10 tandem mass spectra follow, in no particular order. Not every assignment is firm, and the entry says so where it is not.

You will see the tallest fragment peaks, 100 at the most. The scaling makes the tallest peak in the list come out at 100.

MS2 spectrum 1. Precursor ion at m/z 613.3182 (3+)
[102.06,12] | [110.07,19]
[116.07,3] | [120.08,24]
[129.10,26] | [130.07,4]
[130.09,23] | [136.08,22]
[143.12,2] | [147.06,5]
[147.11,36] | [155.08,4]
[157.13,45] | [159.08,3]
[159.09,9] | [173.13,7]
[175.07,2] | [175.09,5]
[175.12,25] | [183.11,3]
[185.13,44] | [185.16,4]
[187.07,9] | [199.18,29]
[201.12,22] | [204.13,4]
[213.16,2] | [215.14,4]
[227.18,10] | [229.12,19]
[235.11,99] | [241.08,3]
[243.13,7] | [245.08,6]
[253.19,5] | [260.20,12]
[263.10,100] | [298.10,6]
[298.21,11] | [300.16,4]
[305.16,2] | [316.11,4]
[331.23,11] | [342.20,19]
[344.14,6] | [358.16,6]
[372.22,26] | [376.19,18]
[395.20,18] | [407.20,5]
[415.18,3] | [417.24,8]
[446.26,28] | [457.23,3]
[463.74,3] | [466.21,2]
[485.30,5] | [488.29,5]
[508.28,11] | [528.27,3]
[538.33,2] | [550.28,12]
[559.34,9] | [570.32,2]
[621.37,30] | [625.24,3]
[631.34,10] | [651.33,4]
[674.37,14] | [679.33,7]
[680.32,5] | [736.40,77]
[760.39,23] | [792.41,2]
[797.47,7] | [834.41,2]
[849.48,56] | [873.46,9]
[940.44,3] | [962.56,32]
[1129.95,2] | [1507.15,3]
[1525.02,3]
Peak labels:
| m/z | ion |
|---|---|
| 147.11 | y1 |
| 260.20 | y2 |
| 331.23 | y3 |
| 446.26 | y4 |
| 559.34 | y5 |
| 674.37 | y6 |
| 185.13 | b2 |
| 298.21 | b3 |
| 550.28 | b5 |
| 679.33 | b6 |
| 792.41 | b7 |
| 129.10 | y1-H2O |
| 130.09 | y1-NH3 |
| 157.13 | a2 |
| 651.33 | a6 |
| 300.16 | int. IDA |
| 342.20 | int. LDI |
| 344.14 | int. DID |
| 358.16 | int. EID |
| 415.18 | int. DIDA |
| 457.23 | int. LDID |
| 102.06 | Imm-E |
Best match: IAILDEIDSGLDIDALK + an aluminium ion in place of three protons (+23.958 Da) (site open) (prob. 0.90)
Protein's organism: Bacillus subtilis

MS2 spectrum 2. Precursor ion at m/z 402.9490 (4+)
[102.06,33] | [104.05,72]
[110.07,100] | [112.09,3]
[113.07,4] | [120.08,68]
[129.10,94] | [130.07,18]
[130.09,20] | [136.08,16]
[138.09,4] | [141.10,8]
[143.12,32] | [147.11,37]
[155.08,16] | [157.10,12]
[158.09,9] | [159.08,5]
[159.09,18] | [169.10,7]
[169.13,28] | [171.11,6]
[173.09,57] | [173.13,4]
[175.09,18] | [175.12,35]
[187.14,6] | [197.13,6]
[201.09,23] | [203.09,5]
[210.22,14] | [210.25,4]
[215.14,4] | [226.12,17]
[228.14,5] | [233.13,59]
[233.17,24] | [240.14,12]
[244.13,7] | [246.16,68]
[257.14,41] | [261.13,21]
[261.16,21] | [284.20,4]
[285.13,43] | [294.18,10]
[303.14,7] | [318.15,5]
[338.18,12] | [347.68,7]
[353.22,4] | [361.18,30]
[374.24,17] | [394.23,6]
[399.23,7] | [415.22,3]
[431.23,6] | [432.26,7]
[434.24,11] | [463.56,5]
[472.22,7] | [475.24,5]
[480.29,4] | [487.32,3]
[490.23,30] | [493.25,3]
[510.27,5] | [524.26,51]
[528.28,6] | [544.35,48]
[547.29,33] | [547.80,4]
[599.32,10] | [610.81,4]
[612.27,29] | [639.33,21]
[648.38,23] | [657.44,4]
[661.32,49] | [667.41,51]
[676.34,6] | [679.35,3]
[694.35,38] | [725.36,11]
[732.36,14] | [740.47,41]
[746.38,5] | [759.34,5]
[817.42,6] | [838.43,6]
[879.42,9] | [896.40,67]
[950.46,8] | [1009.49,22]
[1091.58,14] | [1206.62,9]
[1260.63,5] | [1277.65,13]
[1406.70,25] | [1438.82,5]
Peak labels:
| m/z | ion |
|---|---|
| 524.26 | y3 |
| 661.32 | y4 |
| 732.36 | y5 |
| 879.42 | y6 |
| 950.46 | y7 |
| 1206.62 | y9 |
| 1277.65 | y10 |
| 639.33 | y10++ |
| 1406.70 | y11 |
| 493.25 | y12+++ |
| 203.09 | b2 |
| 1260.63 | y10-NH3 |
| 175.09 | a2 |
| 399.23 | int. ANK(+14.02)A |
| 432.26 | int. K(+14.02)AFA |
| 102.06 | Imm-E |
| 104.05 | Imm-M |
| 110.07 | Imm-H |
| 112.09 | Imm-R-NH3 |
| 120.08 | Imm-F |
| 136.08 | Imm-Y |
| 159.09 | Imm-W |
Best match: MAEANK(+14.02)AFAHYRW (prob. 0.65); alternatively MAE(+14.02)ANKAFAHYRW (prob. 0.05)

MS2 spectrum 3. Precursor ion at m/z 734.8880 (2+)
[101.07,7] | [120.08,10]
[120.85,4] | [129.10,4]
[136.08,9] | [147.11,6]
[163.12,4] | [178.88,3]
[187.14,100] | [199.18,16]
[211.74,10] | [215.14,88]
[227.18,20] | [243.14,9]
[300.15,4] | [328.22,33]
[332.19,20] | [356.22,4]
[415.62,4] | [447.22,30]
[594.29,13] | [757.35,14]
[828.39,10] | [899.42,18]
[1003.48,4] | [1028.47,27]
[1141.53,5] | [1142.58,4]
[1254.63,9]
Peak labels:
| m/z | ion |
|---|---|
| 147.11 | y1 |
| 332.19 | y3 |
| 447.22 | y4 |
| 594.29 | y5 |
| 757.35 | y6 |
| 828.39 | y7 |
| 899.42 | y8 |
| 1028.47 | y9 |
| 1254.63 | y11 |
| 215.14 | b2 |
| 328.22 | b3 |
| 129.10 | y1-H2O |
| 187.14 | a2 |
| 199.18 | int. IL-CO |
| 227.18 | int. IL |
| 243.14 | int. LE |
| 356.22 | int. LLE |
| 101.07 | Imm-Q |
| 120.08 | Imm-F |
| 136.08 | Imm-Y |
Best match: TILLEAAYFN(+0.98)GQK (prob. 0.99)
Modifications: deamidation on N10 | Calculated monoisotopic mass: 1467.7609 Da | Precursor mass error: +0.3 ppm | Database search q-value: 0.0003 | Protein's organism: Bacillus subtilis

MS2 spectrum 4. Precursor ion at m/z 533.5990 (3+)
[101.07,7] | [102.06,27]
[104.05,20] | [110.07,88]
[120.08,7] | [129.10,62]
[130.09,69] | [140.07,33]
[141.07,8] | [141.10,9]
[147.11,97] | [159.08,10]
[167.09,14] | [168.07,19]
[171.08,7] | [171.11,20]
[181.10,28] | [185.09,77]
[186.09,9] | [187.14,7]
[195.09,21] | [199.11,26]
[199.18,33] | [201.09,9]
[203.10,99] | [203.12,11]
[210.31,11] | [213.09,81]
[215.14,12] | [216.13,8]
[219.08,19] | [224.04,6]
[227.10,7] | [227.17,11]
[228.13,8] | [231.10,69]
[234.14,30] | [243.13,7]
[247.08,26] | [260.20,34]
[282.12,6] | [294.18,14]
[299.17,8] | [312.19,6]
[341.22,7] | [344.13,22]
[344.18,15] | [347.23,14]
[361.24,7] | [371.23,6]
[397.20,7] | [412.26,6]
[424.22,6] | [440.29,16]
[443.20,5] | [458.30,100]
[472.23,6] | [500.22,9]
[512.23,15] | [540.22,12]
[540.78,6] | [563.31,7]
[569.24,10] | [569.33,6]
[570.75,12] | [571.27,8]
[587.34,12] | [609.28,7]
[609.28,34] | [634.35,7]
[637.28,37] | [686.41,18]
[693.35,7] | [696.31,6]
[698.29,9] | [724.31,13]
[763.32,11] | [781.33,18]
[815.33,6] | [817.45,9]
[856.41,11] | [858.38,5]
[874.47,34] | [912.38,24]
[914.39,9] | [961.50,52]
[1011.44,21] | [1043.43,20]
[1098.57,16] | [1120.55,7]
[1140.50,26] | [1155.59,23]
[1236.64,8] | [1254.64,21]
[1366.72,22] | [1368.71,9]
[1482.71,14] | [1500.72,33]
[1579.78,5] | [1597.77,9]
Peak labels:
| m/z | ion |
|---|---|
| 147.11 | y1 |
| 234.14 | y2 |
| 347.23 | y3 |
| 563.31 | y5 |
| 634.35 | y6 |
| 858.38 | y8 |
| 1368.71 | y13 |
| 231.10 | b2 |
| 344.18 | b3 |
| 129.10 | y1-H2O |
| 130.09 | y1-NH3 |
| 216.13 | y2-H2O |
| 213.09 | b2-H2O |
| 203.10 | a2 |
| 299.17 | int. INA |
| 341.22 | int. LIN |
| 412.26 | int. LINA |
| 102.06 | Imm-E |
Best match: TELINAVAEASELSK, carrying an aluminium ion in place of three protons (+23.958 Da) at an undetermined site (prob. 0.90)
Protein's organism: Bacillus subtilis

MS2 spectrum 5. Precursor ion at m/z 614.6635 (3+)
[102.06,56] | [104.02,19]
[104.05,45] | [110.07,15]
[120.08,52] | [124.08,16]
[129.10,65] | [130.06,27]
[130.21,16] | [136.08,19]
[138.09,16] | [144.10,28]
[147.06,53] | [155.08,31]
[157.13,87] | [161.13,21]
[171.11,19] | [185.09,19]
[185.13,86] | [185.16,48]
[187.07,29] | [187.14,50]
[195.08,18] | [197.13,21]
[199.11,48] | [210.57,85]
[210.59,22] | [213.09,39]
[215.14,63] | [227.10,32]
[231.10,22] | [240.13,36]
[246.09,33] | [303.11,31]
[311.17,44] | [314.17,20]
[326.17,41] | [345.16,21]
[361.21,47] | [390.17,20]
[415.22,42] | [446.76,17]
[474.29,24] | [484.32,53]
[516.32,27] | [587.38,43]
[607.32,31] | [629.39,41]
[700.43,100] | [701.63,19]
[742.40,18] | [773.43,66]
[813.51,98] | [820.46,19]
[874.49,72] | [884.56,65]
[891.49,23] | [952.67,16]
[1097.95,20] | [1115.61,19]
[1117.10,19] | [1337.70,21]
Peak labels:
| m/z | ion |
|---|---|
| 361.21 | y3 |
| 474.29 | y4 |
| 587.38 | y5 |
| 773.43 | y7 |
| 874.49 | y8 |
| 185.13 | b2 |
| 314.17 | b3 |
| 415.22 | b4 |
| 742.40 | b7 |
| 129.10 | y1-H2O |
| 157.13 | a2 |
| 102.06 | Imm-E |
Best match: LAETLVDPETGEILAE(+14.02)K (prob. 0.75); alternatively LAETLVDPETGEILAEK(+14.02) (prob. 0.10)
Protein's organism: Bacillus subtilis

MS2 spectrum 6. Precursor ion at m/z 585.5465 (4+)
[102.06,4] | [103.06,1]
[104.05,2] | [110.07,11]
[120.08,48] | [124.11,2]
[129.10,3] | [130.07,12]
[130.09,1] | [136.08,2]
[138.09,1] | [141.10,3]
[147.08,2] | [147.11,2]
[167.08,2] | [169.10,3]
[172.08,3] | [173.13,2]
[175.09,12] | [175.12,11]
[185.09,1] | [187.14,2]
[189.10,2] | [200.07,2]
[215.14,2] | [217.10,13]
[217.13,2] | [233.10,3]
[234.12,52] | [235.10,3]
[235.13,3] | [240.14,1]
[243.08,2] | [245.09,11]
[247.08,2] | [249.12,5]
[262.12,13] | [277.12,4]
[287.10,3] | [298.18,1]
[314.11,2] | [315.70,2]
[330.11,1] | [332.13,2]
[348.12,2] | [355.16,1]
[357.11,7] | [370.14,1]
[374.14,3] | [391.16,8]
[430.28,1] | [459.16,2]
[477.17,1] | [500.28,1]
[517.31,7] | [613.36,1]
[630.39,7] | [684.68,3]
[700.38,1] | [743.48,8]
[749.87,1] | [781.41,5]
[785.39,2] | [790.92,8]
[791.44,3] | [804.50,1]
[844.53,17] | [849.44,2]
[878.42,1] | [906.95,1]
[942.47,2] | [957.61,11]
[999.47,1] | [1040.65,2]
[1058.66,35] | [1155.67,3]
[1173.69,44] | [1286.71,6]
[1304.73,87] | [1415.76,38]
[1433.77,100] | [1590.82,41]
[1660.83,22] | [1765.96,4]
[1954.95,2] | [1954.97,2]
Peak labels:
| m/z | ion |
|---|---|
| 147.11 | y1 |
| 749.87 | y13++ |
| 785.39 | y14++ |
| 849.44 | y15++ |
| 906.95 | y16++ |
| 942.47 | y17++ |
| 1954.97 | y18 |
| 684.68 | y19+++ |
| 129.10 | y1-H2O |
| 130.09 | y1-NH3 |
| 147.08 | a2 |
| 102.06 | Imm-E |
| 120.08 | Imm-F |
Best match: SSIPAADKAEAVVC(+71.04)APALFLEK, carrying a calcium ion in place of two protons (+37.947 Da) at an undetermined site (prob. 0.40)

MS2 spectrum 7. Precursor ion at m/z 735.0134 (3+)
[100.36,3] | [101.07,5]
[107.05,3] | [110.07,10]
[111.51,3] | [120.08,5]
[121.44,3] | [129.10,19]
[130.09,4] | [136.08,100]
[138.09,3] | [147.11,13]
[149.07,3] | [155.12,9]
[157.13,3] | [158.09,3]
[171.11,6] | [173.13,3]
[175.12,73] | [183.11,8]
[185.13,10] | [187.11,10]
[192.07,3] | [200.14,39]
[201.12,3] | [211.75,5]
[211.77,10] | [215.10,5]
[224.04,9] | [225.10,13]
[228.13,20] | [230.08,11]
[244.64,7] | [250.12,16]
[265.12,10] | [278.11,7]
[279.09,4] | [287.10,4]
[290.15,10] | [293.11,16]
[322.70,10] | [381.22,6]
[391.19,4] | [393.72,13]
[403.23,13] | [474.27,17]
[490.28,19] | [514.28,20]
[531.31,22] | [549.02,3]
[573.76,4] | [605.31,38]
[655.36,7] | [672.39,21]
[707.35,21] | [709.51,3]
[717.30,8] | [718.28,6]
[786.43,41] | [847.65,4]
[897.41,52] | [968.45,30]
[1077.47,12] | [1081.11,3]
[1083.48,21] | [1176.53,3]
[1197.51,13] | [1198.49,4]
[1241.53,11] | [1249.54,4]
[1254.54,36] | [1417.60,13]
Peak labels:
| m/z | ion |
|---|---|
| 175.12 | y1 |
| 290.15 | y2 |
| 403.23 | y3 |
| 474.27 | y4 |
| 605.31 | y5 |
| 897.41 | y7 |
| 968.45 | y8 |
| 1083.48 | y9 |
| 1197.51 | y10 |
| 1254.54 | y11 |
| 1417.60 | y12 |
| 786.43 | b6 |
| 393.72 | b6++ |
| 158.09 | y1-NH3 |
| 157.13 | int. AL-CO |
| 185.13 | int. AL |
| 230.08 | int. ND |
| 265.12 | int. YE-CO |
| 287.10 | int. GND |
| 293.11 | int. YE |
| 136.08 | Imm-Y |
Best match: VKRC[+71.0371]LN[+0.9840]YGNDAYEMALDR (prob. 0.90)
Protein's organism: Bacillus subtilis

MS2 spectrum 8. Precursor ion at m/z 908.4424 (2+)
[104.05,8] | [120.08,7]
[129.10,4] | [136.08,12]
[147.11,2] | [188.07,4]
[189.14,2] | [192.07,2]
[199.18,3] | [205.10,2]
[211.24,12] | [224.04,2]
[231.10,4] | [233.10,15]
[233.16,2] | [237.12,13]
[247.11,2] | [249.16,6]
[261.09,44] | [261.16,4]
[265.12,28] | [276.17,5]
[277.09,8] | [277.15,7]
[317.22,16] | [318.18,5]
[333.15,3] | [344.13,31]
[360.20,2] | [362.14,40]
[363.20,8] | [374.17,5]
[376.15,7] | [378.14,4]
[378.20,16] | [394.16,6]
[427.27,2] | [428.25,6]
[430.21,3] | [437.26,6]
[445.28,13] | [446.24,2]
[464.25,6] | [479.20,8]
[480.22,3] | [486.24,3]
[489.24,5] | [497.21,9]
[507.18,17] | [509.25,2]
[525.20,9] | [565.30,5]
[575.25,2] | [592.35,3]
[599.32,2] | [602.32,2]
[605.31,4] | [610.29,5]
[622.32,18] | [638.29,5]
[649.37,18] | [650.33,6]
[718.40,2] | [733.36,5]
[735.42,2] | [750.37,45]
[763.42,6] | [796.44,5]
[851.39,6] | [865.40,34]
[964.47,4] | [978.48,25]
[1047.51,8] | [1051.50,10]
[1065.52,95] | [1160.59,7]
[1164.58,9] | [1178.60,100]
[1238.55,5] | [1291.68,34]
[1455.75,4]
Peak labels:
| m/z | ion |
|---|---|
| 189.14 | y1 |
| 276.17 | y2 |
| 363.20 | y3 |
| 464.25 | y4 |
| 565.30 | y5 |
| 622.32 | y6 |
| 750.37 | y7 |
| 865.40 | y8 |
| 978.48 | y9 |
| 1065.52 | y10 |
| 1178.60 | y11 |
| 1291.68 | y12 |
| 261.09 | b2 |
| 362.14 | b3 |
| 525.20 | b4 |
| 638.29 | b5 |
| 446.24 | y4-H2O |
| 1047.51 | y10-H2O |
| 1160.59 | y11-H2O |
| 344.13 | b3-H2O |
| 733.36 | b6-H2O |
| 233.10 | a2 |
| 497.21 | a4 |
| 610.29 | a5 |
| 231.10 | int. ET |
| 237.12 | int. TY-CO |
| 247.11 | int. TY-H2O |
| 249.16 | int. YI-CO |
| 265.12 | int. TY |
| 277.15 | int. YI |
| 360.20 | int. TYI-H2O |
| 376.15 | int. ETY-H2O |
| 378.20 | int. TYI |
| 394.16 | int. ETY |
| 104.05 | Imm-M |
| 136.08 | Imm-Y |
Best match: METYILSLDQGTTSSR(+14.02) (prob. 0.90)
Modifications: methylation on R16 | Calculated monoisotopic mass: 1814.8720 Da | Precursor mass error: -1.0 ppm | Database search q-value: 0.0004 | Protein's organism: Bacillus subtilis

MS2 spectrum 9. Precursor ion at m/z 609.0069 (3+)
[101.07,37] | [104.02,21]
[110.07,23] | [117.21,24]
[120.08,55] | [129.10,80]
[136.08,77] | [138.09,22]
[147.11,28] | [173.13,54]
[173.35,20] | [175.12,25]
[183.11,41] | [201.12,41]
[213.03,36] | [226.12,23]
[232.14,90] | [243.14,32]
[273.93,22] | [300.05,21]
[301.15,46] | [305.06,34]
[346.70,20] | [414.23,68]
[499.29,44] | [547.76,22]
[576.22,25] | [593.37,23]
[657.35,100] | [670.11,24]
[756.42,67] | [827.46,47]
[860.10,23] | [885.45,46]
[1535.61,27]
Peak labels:
| m/z | ion |
|---|---|
| 147.11 | y1 |
| 301.15 | y3 |
| 414.23 | y4 |
| 657.35 | y7 |
| 756.42 | y8 |
| 499.29 | b4 |
| 827.46 | b7 |
| 129.10 | y1-H2O |
| 101.07 | Imm-Q |
Best match: KQELLQSLEVGSVLD(-18.01)GK (prob. 0.40)

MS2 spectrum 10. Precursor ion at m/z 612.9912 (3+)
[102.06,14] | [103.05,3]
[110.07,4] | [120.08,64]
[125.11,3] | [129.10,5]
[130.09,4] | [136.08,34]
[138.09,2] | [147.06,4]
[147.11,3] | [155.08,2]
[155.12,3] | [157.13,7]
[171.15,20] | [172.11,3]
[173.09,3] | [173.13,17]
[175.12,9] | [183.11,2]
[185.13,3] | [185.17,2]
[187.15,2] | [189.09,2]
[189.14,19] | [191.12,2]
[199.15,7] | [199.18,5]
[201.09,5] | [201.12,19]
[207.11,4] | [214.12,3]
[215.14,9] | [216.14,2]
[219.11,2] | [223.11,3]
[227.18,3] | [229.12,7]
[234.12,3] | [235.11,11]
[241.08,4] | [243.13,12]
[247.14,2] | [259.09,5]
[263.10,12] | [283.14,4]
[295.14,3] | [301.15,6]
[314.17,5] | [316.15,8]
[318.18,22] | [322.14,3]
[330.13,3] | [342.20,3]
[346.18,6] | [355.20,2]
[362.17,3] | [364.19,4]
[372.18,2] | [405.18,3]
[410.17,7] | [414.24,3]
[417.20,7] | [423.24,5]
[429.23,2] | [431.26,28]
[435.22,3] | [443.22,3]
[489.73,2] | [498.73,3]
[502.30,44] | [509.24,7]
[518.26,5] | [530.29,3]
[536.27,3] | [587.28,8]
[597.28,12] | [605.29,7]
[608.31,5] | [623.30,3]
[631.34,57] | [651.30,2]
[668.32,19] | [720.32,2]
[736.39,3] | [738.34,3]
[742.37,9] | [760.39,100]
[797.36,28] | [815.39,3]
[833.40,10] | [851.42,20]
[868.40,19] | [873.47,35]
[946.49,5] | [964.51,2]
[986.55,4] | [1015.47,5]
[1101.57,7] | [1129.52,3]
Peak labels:
| m/z | ion |
|---|---|
| 175.12 | y1 |
| 318.18 | y2 |
| 431.26 | y3 |
| 216.14 | y3++ |
| 502.30 | y4 |
| 631.34 | y5 |
| 760.39 | y6 |
| 873.47 | y7 |
| 986.55 | y8 |
| 1101.57 | y9 |
| 201.12 | b2 |
| 364.19 | b3 |
| 435.22 | b4 |
| 536.27 | b5 |
| 623.30 | b6 |
| 736.39 | b7 |
| 851.42 | b8 |
| 964.51 | b9 |
| 301.15 | y2-NH3 |
| 414.24 | y3-NH3 |
| 742.37 | y6-H2O |
| 372.18 | y6-NH3++ |
| 183.11 | b2-H2O |
| 346.18 | b3-H2O |
| 518.26 | b5-H2O |
| 605.29 | b6-H2O |
| 833.40 | b8-H2O |
| 946.49 | b9-H2O |
| 173.13 | a2 |
| 155.08 | int. AT-H2O |
| 157.13 | int. AI-CO |
| 173.09 | int. AT |
| 185.13 | int. AI |
| 189.09 | int. TS |
| 199.18 | int. LL-CO |
| 201.09 | int. EA |
| 207.11 | int. YA-CO |
| 215.14 | int. LE-CO |
| 227.18 | int. LL |
| 229.12 | int. LD |
| 235.11 | int. YA |
| 241.08 | int. EE-H2O |
| 243.13 | int. LE |
| 259.09 | int. EE |
| 314.17 | int. EAI |
| 316.15 | int. SLD |
| 322.14 | int. SYA |
| 330.13 | int. EEA |
| 342.20 | int. LDL |
| 417.20 | int. TSLD |
| 429.23 | int. SLDL |
| 102.06 | Imm-E |
| 136.08 | Imm-Y |
Best match: LSYATSLDLLEEAIE(+14.02)R (prob. 0.50); alternatively LSYATSLDLLEEAIER(+14.02) (prob. 0.40)
Protein's organism: Bacillus subtilis

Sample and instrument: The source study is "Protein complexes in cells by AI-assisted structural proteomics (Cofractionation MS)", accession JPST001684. The analysed material came from Bacillus subtilis subsp. subtilis str. 168. Digestion was done with trypsin. MS/MS acquired on Q Exactive.